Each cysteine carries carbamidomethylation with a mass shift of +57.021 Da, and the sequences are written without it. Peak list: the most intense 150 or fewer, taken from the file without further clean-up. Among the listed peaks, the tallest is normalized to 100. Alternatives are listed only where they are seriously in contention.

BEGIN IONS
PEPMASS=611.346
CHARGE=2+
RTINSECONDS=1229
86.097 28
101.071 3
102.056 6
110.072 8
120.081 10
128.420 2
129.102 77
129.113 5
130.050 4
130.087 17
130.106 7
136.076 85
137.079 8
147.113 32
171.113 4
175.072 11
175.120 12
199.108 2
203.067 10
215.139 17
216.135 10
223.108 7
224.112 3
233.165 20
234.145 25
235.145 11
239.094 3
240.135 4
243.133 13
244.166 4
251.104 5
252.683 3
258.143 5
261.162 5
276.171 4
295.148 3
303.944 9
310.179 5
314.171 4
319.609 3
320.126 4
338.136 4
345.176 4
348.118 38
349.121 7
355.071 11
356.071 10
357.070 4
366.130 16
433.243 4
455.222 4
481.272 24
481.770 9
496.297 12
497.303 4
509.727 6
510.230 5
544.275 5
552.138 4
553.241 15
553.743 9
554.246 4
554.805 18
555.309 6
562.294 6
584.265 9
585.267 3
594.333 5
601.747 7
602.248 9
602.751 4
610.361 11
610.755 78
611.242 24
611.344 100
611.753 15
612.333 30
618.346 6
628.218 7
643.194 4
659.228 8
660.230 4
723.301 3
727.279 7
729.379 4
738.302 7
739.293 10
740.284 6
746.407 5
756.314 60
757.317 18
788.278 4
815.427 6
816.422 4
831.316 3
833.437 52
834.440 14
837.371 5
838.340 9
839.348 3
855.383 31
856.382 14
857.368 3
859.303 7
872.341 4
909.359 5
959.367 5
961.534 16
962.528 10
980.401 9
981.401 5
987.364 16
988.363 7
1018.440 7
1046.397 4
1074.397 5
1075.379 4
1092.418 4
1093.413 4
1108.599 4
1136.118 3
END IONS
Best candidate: IFKSQGTALEK - 99%
Mods: none
Formula: C55H92N14O17
Theoretical neutral mass: 1220.6765 Da
Matched intensity: 28%
From protein: Malate dehydrogenase, cytoplasmic (Mdh1, P14152)
Location: 108-118
Taxon: Mus musculus
Neutral mass: 1220.677 Da
Residues the ladder does not order: K3-S4, G6-E10
Fragment matches: y1+ 147.113, y6+ 618.346, y7+ 746.407, y9+ 961.534, y9++ 481.272, y10+ 1108.599, y10++ 554.805, b2+ 261.162, y1-H2O+ 129.102, y1-NH3+ 130.087, y2-H2O+ 258.143, y7-NH3+ 729.379, a2+ 233.165, parent++ 611.344, internal-ALE 314.171, immonium L/I 86.097, immonium Q 101.071, immonium E 102.056, immonium F 120.081, y9++ M+1 481.770, y10++ M+1 555.309

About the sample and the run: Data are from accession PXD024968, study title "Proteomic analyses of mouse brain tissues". Species of origin: Mus musculus. Proteins were cut into peptides with trypsin. Fragmentation by HCD; spectra measured on Q Exactive HF.